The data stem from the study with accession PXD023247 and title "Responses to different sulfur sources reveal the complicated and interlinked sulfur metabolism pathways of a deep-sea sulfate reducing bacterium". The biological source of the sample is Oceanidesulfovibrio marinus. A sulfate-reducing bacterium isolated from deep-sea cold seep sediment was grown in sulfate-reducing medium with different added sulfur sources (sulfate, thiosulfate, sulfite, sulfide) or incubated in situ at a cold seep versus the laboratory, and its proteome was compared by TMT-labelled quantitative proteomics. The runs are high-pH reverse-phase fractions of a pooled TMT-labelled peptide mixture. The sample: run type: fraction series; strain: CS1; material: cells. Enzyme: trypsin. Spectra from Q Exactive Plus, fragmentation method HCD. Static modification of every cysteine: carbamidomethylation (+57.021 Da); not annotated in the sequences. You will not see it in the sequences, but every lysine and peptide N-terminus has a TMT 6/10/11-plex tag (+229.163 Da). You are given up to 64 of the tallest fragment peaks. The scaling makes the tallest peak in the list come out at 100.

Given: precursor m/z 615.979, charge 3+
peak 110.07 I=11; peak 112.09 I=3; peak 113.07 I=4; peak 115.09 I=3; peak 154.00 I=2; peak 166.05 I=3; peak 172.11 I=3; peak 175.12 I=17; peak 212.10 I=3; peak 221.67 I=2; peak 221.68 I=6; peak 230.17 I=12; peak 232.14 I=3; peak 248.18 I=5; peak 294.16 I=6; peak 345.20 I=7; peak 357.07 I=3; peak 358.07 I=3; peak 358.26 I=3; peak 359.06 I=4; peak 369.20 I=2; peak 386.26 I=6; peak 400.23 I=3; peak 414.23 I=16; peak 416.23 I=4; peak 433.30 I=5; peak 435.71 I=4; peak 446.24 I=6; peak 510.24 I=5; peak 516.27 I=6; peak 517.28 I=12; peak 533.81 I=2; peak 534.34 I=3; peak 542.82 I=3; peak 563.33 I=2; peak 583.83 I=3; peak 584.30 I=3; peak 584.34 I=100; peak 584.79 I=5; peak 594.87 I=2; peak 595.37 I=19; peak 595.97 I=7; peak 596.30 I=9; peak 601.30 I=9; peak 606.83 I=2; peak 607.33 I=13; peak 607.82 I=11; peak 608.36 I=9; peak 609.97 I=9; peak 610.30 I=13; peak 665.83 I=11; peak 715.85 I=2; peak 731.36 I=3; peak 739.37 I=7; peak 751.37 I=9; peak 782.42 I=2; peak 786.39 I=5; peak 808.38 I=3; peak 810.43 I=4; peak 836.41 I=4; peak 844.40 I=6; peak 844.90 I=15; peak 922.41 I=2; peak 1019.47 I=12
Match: DATPGRPNYEFHGR
Est. probability: 0.99
Mods: only the fixed ones
Formula: C78[13C]4H121N24[15N]O24
Monoisotopic mass: 1844.9121 Da
Backbone bonds with an ion: 9 of 13
Taxon: Oceanidesulfovibrio marinus
Neutral mass: 1844.915 Da
Order not shown by the fragments: P4-R6, N8-E10
Identified fragments:
* 110.07 = imm(H)
* 112.09 = imm(R-NH3)
* 175.12 = y1
* 230.17 = intact tag
* 232.14 = y2
* 345.20 = b1
* 369.20 = y3
* 414.23 = b6 2+
* 416.23 = b2
* 510.24 = y8 2+
* 516.27 = y4
* 517.28 = b3
* 609.97 = prec-H2O 3+
* 610.30 = prec-NH3 3+
* 665.83 = b10 2+
* 715.85 = y12 2+
* 739.37 = b11 2+
* 751.37 = y13 2+
* 810.43 = b6-NH3
* 836.41 = b13 2+
* 922.41 = y7
* 1019.47 = y8